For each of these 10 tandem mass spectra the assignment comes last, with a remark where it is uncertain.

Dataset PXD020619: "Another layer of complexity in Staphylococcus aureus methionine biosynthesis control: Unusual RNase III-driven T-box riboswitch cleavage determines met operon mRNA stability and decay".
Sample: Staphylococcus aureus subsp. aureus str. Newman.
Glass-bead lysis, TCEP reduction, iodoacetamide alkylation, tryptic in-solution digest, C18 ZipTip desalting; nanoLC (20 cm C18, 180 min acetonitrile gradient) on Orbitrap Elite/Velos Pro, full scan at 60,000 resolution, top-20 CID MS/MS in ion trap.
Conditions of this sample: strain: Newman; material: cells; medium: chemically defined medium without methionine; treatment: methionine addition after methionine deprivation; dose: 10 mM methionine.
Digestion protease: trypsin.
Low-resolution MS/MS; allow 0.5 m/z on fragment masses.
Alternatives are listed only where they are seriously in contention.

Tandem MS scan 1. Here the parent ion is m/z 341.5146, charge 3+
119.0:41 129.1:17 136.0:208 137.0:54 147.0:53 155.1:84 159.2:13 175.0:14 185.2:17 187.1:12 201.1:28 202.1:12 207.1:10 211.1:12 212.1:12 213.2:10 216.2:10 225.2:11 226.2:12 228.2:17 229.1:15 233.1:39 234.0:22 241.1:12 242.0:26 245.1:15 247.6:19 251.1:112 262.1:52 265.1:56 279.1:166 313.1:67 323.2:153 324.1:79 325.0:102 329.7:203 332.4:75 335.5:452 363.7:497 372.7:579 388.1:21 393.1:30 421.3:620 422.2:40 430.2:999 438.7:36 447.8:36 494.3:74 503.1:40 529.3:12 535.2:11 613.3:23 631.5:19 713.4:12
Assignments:
| m/z | ion |
|---|---|
| 136.0 | immonium Y |
| 147.0 | y1 |
| 251.1 | a2 |
| 265.1 | b4++ |
| 279.1 | b2 |
| 335.5 | p-H2O+++ |
| 363.7 | y6-H2O++ |
| 372.7 | y6++ |
| 393.1 | y3 |
| 421.3 | y7-H2O++ |
| 430.2 | y7++ |
| 438.7 | b7++ |
| 494.3 | y4 |
Peptide call: YDIHTVFK, 98%
Elemental formula: C49H71N11O13
Error: -1.3 ppm
Cleavages seen: 5 of 7

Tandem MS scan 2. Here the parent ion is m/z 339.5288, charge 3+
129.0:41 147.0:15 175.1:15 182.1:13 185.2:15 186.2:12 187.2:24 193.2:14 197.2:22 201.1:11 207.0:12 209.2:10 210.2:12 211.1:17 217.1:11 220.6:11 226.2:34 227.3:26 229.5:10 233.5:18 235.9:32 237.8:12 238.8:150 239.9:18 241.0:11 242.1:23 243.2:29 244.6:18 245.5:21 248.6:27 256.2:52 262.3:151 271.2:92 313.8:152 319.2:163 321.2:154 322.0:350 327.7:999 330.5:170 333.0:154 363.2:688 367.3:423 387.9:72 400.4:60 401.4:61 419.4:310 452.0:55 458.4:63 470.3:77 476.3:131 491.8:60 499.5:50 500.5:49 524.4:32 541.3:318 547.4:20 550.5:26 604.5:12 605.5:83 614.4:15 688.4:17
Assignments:
| m/z | ion |
|---|---|
| 226.2 | b2-NH3 |
| 238.8 | y4++ |
| 243.2 | b2 |
| 262.3 | y2 or b5-H2O++ |
| 271.2 | b5++ |
| 327.7 | b6++ |
| 363.2 | y3 |
| 387.9 | y7++ |
| 452.0 | y8++ |
| 470.3 | b4 |
| 476.3 | y4 |
| 541.3 | b5 |
Peptide call: NKLNALTDK, 99%
Elemental formula: C43H77N13O15
Error: -1.6 ppm
Cleavages seen: 5 of 8

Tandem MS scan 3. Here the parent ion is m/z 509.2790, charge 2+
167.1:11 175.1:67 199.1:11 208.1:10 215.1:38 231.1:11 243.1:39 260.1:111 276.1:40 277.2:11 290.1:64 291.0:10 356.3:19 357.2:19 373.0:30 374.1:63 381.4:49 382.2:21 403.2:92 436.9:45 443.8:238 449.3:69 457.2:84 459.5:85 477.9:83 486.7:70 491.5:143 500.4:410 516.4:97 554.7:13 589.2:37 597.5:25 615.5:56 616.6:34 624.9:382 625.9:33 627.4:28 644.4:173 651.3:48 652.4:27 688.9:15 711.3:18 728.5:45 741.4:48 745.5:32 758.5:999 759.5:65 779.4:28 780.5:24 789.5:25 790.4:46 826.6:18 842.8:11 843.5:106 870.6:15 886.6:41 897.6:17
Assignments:
| m/z | ion |
|---|---|
| 175.1 | y1 |
| 243.1 | b2-NH3 |
| 260.1 | b2 |
| 290.1 | y2 |
| 374.1 | b3 |
| 403.2 | y3 |
| 443.8 | y7++ |
| 500.4 | p-H2O++ |
| 516.4 | y4 |
| 615.5 | b5 |
| 627.4 | y5-NH3 |
| 644.4 | y5 |
| 728.5 | b6 |
| 741.4 | y6-NH3 |
| 758.5 | y6 |
| 759.5 | y6 iso1 |
| 843.5 | b7 |
| 886.6 | y7 |
Peptide call: MKNQLIDR, 99%
Elemental formula: C42H76N14O13S
Error: -0.2 ppm
Cleavages seen: 7 of 7

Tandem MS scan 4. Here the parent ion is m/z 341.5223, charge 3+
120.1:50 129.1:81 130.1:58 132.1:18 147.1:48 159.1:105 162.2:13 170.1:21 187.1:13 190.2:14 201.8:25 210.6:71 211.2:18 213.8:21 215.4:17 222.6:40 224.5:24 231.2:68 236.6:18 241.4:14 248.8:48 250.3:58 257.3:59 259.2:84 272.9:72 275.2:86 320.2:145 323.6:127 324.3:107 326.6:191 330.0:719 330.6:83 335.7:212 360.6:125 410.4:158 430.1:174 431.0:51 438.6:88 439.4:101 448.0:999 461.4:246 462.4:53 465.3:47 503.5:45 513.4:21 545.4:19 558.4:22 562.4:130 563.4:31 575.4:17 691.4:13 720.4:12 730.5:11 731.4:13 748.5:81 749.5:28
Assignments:
| m/z | ion |
|---|---|
| 147.1 | y1 |
| 159.1 | immonium W |
| 231.2 | y3++ |
| 257.3 | y2-H2O |
| 275.2 | y2 |
| 335.7 | p-H2O+++ |
| 360.6 | y6++ |
| 438.6 | y7++ or b7++ |
| 461.4 | y3 |
| 462.4 | y3 iso1 |
| 558.4 | y4-NH3 |
| 562.4 | b5 |
| 563.4 | b5 iso1 |
| 575.4 | y4 |
| 748.5 | b6 |
| 749.5 | b6 iso1 |
Peptide call: FRGSNWKK, 95%
Elemental formula: C47H71N15O11
Error: -0.7 ppm
Cleavages seen: 5 of 7

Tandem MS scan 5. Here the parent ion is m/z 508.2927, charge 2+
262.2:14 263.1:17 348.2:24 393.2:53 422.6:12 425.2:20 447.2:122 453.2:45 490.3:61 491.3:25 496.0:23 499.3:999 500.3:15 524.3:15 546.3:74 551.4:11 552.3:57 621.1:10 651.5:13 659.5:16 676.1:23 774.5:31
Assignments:
| m/z | ion |
|---|---|
| 348.2 | y3 |
| 447.2 | y4 |
| 453.2 | b4-NH3 |
| 499.3 | p-H2O++ |
| 546.3 | y5 |
| 552.3 | b5-NH3 |
| 774.5 | y7 |
Peptide call: QLDLVVNSK, 99%
Elemental formula: C44H78N12O15
Error: -0.1 ppm
Cleavages seen: 4 of 8

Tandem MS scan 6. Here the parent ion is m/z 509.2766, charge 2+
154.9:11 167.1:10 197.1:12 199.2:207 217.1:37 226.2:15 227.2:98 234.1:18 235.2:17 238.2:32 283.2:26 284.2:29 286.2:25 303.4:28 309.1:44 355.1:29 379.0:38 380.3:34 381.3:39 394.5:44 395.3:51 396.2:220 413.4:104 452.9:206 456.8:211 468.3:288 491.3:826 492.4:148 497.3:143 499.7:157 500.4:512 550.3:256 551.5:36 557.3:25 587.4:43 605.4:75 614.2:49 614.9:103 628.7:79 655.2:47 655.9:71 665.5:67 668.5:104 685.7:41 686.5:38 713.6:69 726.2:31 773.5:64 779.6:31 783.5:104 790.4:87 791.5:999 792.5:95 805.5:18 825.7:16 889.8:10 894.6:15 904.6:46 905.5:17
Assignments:
| m/z | ion |
|---|---|
| 199.2 | a2 |
| 227.2 | b2 |
| 303.4 | y5++ |
| 395.3 | b4-H2O |
| 396.2 | y7++ |
| 413.4 | b4 |
| 452.9 | y8++ |
| 492.4 | y4 |
| 500.4 | p-H2O++ |
| 587.4 | y5-H2O |
| 605.4 | y5 |
| 773.5 | y7-H2O |
| 791.5 | y7 |
| 792.5 | y7 iso1 |
| 904.6 | y8 |
| 905.5 | y8 iso1 |
Peptide call: ILADLEESK, 75%

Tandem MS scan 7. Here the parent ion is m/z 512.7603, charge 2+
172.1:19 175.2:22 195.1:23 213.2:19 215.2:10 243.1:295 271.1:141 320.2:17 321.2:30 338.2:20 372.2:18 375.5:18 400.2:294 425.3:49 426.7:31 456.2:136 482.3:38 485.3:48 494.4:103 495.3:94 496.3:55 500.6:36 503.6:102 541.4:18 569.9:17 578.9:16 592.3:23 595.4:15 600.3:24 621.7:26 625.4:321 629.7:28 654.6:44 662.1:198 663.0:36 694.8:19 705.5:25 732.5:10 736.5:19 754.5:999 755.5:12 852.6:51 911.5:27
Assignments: no ion series assigned
Peptide call: no confident match

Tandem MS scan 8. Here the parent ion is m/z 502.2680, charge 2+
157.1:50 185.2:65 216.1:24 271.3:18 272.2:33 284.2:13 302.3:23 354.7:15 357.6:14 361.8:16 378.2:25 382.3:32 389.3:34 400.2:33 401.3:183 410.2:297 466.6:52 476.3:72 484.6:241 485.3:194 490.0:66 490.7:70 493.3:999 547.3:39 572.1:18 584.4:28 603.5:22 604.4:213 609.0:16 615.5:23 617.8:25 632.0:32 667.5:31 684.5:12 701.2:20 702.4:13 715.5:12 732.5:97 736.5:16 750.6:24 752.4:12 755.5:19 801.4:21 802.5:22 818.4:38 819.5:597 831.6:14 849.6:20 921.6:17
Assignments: no ion series assigned
Peptide call: no confident match

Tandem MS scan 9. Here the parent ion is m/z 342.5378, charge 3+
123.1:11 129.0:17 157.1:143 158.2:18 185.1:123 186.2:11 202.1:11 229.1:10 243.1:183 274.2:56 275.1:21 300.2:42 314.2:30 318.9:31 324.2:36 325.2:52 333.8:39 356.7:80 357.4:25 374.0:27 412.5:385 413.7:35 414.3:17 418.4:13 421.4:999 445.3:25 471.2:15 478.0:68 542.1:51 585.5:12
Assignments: no ion series assigned
Peptide call: no confident match

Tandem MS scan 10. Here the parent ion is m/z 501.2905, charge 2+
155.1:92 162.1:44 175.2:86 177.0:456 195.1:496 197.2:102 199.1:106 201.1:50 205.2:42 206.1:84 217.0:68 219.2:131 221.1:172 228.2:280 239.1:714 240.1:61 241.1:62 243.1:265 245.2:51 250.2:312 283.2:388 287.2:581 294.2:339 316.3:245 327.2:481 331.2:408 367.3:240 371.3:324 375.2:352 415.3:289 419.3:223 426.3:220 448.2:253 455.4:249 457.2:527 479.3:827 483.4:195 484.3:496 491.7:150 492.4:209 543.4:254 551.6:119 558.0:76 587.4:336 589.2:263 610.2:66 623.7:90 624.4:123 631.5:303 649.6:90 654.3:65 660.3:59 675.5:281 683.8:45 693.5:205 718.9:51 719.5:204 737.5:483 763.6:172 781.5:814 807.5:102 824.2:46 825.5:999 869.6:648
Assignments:
| m/z | ion |
|---|---|
| 175.2 | y1 |
| 228.2 | b2 |
| 327.2 | b3 |
| 426.3 | b4 |
| 448.2 | y4 |
| 479.3 | b5-H2O |
| 492.4 | p-H2O++ |
| 675.5 | y7 |
Peptide call: VKVVAGGTDR, 40%